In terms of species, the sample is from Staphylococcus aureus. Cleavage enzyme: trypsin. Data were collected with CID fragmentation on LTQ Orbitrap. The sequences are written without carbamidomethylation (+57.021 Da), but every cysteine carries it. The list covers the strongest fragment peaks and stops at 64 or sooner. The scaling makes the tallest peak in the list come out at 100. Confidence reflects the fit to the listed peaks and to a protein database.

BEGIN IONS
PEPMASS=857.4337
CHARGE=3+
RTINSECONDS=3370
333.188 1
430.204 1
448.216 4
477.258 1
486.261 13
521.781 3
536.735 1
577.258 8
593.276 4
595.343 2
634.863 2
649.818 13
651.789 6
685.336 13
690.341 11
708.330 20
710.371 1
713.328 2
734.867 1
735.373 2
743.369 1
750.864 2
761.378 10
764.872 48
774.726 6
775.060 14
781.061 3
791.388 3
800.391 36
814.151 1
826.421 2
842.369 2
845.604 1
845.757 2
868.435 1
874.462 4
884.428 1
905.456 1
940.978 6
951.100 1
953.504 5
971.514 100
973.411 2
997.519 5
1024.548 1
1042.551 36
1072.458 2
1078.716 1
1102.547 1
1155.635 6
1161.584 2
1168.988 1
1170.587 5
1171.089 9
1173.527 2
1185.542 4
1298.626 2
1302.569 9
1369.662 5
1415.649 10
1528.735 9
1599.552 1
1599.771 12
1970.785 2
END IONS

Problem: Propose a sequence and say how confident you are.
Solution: VMPGDNVEMTVELIAPIAIEDGTR (confidence 99%)

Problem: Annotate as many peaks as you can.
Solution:
333.188	y(3)
430.204	y(4)-18
448.216	y(4)
477.258	y(9)-18^2
486.261	y(9)^2
521.781	y(10)^2
577.258	y(5)
634.863	y(12)^2
685.336	a(7)
690.341	y(6)
713.328	b(7)
743.369	y(7)-18
761.378	y(7)
842.369	b(8)
874.462	y(8)
953.504	y(9)-18
971.514	y(9)
973.411	b(9)
1024.548	y(10)-18
1042.551	y(10)
1155.635	y(11)
1161.584	y(22)-18^2
1170.587	y(22)^2
1171.089	y(22)^2 M+1
1173.527	b(11)
1302.569	b(12)
1415.649	b(13)
1528.735	b(14)
1599.771	b(15)

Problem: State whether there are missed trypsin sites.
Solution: No missed cleavages.